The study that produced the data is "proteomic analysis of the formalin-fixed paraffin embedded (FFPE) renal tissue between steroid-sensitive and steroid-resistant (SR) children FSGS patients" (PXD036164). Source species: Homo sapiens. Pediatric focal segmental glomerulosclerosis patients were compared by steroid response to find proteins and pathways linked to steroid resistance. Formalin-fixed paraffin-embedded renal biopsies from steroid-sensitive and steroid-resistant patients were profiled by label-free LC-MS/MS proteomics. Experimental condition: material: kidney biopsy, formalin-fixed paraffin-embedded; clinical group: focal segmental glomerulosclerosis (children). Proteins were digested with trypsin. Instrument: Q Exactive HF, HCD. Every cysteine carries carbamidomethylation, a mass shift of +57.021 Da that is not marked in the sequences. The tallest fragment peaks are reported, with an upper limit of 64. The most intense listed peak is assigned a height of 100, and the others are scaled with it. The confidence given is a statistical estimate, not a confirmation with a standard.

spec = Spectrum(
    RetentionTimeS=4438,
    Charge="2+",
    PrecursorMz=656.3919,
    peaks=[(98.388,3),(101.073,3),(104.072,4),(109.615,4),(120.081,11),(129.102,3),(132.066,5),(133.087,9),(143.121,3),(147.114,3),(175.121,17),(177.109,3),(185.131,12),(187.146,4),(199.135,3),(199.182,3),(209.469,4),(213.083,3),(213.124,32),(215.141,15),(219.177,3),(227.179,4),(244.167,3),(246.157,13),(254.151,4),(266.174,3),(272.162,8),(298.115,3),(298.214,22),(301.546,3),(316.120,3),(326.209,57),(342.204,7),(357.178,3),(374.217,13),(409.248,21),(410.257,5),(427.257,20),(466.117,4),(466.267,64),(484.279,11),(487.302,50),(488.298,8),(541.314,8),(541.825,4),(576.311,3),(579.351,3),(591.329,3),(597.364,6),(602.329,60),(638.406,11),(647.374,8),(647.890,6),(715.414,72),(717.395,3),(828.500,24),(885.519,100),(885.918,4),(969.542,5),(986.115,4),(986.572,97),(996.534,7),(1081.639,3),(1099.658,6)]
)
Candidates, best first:
1) [Formyl]-ALLTGLLDLQAR (confidence 90%)
Modifications: formylation on the N-terminus
Formula: C58H102N16O18
Theoretical neutral mass: 1310.7558 Da
Precursor mass error: +10.2 ppm
Matched intensity: 83%
Cleavages seen: 10 of 11
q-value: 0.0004
From protein: 4-aminobutyrate aminotransferase, mitochondrial (ABAT, P80404)
Species: Homo sapiens
Marked peaks:
imm(Q): 101.073
y1: 175.121
a2: 185.131
int LT-CO: 187.146
int LL-CO: 199.182
b2: 213.124
int LT: 215.141
int LL: 227.179
y2: 246.157
int LTG-H2O: 254.151
int LTG: 272.162
a3: 298.214
b3: 326.209
int LLD: 342.204
int DLQ: 357.178
y3: 374.217
b4-H2O: 409.248
b4: 427.257
b5-H2O: 466.267
b5: 484.279
y4: 487.302
b6-H2O: 579.351
b6: 597.364
y5: 602.329
y6: 715.414
y7: 828.500
y8: 885.519
y9-NH3: 969.542
y9: 986.572
y10-H2O: 1081.639
y10: 1099.658